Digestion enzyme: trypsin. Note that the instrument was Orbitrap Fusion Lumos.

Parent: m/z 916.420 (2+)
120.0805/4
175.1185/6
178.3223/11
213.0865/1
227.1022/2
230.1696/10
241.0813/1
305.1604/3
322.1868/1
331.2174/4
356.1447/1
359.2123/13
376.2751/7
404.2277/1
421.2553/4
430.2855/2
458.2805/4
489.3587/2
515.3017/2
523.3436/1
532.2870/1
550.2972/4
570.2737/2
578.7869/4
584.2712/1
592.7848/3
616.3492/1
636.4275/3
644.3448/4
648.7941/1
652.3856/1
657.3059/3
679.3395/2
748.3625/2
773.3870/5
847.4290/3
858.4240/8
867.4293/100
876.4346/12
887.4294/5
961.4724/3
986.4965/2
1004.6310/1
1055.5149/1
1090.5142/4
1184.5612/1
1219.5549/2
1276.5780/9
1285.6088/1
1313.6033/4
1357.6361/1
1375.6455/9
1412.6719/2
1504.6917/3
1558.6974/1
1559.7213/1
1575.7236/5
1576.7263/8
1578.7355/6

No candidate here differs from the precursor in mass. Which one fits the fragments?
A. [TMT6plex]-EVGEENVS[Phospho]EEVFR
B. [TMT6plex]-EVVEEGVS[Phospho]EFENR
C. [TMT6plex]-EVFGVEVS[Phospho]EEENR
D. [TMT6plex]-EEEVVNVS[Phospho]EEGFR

A. Matched b and y ion counts: 12 for A, 3 for B, 4 for C and 3 for D.

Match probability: 99%
Peak assignments: precursor-H3PO4++ = 867.4293, b1 = 359.2123, tag ion = 230.1696, y12-H3PO4 = 1375.6455, y11-H3PO4 = 1276.5780, y1 = 175.1185, b6 = 887.4294, b5 = 773.3870, b2 = 458.2805, b10-H3PO4 = 1313.6033, b4 = 644.3448, a1 = 331.2174, y3 = 421.2553, y9-H3PO4 = 1090.5142, y4 = 550.2972, imm. F = 120.0805, y8-H3PO4 = 961.4724, y2-NH3 = 305.1604, y7-H3PO4 = 847.4290, b3 = 515.3017, a2 = 430.2855, b11-H3PO4 = 1412.6719, y5 = 679.3395, y10-H3PO4 = 1219.5549, b7 = 986.4965, y6-H3PO4 = 748.3625, y2 = 322.1868, b9-H3PO4 = 1184.5612, a4 = 616.3492, y3-NH3 = 404.2277, b8-H3PO4 = 1055.5149, y4-H2O = 532.2870